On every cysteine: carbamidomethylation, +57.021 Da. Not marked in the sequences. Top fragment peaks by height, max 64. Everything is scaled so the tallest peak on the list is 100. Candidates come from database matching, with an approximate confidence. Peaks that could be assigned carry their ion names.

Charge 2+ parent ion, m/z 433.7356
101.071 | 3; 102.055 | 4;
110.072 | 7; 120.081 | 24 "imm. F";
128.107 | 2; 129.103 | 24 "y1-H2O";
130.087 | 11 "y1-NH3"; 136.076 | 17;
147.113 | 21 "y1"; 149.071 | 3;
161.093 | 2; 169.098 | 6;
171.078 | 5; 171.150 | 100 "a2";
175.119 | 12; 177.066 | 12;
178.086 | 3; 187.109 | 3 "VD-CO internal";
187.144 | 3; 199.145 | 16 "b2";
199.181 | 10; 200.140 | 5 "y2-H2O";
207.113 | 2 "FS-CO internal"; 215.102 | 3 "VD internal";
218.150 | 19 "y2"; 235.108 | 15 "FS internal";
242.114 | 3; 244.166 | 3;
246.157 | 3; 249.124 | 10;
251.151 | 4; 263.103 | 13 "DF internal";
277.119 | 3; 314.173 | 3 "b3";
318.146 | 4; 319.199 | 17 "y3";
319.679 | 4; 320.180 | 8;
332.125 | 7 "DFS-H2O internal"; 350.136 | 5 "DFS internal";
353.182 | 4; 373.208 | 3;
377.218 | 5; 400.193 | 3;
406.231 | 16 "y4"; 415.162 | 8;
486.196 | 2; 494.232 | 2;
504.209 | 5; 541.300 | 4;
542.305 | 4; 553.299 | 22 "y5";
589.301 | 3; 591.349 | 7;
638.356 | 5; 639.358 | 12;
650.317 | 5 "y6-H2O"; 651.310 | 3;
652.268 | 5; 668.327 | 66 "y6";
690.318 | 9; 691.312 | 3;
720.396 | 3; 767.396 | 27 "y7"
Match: VVDFSTAK
Reliability: confident, 99%
Mods: none
Theoretical neutral mass: 865.4545 Da
Precursor error: +2.4 ppm
Explained intensity: 66%
Protein's organism: Bombyx mori
Precursor neutral mass: 865.457 Da

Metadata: Organism: Bombyx mori. The sample: material: whole animal; time: pupa, day 3 post-pupation; stage: pupa. The proteins underwent trypsin digestion. The fragmentation method was HCD, and the measurements were made on Orbitrap Exploris 480.